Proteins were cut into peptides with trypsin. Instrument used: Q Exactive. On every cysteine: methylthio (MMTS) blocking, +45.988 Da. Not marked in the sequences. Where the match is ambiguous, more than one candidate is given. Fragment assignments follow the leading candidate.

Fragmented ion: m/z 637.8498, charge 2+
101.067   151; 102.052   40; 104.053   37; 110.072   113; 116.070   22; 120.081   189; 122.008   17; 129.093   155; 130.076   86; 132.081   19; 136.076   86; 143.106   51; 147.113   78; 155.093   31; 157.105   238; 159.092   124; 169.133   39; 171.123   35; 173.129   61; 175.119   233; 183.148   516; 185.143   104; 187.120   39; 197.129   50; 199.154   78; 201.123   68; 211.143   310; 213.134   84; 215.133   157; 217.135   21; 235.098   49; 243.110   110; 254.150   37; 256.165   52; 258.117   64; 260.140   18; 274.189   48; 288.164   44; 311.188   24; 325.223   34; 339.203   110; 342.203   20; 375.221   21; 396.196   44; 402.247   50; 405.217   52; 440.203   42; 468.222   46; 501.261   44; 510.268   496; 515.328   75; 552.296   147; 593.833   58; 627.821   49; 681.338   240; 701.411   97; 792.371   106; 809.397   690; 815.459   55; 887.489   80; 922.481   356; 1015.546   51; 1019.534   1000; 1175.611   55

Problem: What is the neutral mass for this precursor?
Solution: 1273.685 Da, the result of (m/z minus 1.00728) times 2.

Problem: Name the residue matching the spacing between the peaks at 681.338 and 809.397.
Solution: A difference of 128.059 is observed; it matches glutamine (Q), residue mass 128.059.

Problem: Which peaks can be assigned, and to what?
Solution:
1019.534  y8
809.397  y6
183.148  int. PL-28
510.268  y8^2+
922.481  y7
211.143  int. PL
681.338  y5
175.119  y1
120.081  immonium F
552.296  y4
339.203  int. PLQ
792.371  y6-17
256.165  b3
197.129  int. VP
274.189  y2
501.261  y8-18^2+
396.196  y6-18^2+
169.133  int. VP-28
104.053  immonium M
254.150  int. GVP

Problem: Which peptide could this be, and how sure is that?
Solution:
  VGVPLQEFMVR [99%]